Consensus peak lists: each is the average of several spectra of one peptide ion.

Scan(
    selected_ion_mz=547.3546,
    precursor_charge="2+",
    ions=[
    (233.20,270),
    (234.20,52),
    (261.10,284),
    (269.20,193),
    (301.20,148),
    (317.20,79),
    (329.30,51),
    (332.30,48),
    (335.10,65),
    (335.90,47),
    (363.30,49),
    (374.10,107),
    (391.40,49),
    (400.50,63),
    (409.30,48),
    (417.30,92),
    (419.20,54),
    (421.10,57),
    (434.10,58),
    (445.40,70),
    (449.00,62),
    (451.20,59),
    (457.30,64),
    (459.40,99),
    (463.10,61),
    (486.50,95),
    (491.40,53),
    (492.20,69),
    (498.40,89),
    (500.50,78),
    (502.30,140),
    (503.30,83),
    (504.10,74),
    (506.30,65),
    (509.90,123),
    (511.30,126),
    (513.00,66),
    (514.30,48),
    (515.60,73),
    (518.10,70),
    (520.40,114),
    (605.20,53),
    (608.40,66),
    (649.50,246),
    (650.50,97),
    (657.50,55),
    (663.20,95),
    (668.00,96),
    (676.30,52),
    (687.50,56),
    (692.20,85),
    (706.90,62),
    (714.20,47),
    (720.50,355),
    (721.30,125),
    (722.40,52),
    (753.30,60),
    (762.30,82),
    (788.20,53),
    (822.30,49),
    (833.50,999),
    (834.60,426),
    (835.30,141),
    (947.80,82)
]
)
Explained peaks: 486.50 [y4] | 649.50 [y5] | 720.50 [y6] | 833.50 [y7] | 261.10 [b2] | 374.10 [b3] | 445.40 [b4] | 608.40 [b5] | 947.80 [b8] | 233.20 [a2] | 417.30 [y7++ or a4] | 650.50 [y5 13C]
Interpretation: FLLAYILLK
Reliability: secure
Molecular formula: C57H92N10O11
Source protein: ATP-dependent RNA helicase dbp9 (dbp9, O60080)
Location: 247-255
Species: Schizosaccharomyces pombe

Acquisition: The sample comes from Schizosaccharomyces pombe. Fragmented by CID. MS2 resolution: low (0.5 m/z tolerance).